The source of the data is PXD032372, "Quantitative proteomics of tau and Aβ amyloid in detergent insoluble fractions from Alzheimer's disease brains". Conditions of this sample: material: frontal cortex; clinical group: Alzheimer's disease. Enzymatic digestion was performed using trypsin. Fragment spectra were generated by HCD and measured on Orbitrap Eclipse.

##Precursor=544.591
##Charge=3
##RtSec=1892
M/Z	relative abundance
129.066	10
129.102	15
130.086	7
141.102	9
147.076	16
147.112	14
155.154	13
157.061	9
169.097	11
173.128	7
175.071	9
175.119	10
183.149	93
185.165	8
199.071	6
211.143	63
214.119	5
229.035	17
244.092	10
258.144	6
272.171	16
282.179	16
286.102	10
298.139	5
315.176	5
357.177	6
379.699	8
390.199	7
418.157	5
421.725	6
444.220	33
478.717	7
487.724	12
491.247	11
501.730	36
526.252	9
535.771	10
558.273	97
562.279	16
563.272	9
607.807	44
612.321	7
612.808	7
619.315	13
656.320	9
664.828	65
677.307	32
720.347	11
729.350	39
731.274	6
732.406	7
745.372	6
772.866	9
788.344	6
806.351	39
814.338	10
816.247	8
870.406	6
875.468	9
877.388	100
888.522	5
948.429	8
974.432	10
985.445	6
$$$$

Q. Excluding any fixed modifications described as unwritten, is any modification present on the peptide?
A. None.

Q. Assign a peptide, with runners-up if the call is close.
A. SSENVLDEEGGRSPR
How sure: confident

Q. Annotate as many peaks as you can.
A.
147.08 a2+
157.06 b2-H2O+
175.07 b2+
175.12 y1+
214.12 internal NV
244.09 internal EN
272.17 y2+
286.10 b3-H2O+
315.18 y6++
379.70 y7++
418.16 b4+
444.22 y8++
501.73 y9++
558.27 y10++
607.81 y11++
612.32 y6-NH3+
656.32 y12-NH3++
664.83 y12++
720.35 y13-H2O++
729.35 y13++
772.87 y14++
870.41 y8-NH3+

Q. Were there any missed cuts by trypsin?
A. n = 1; after R12.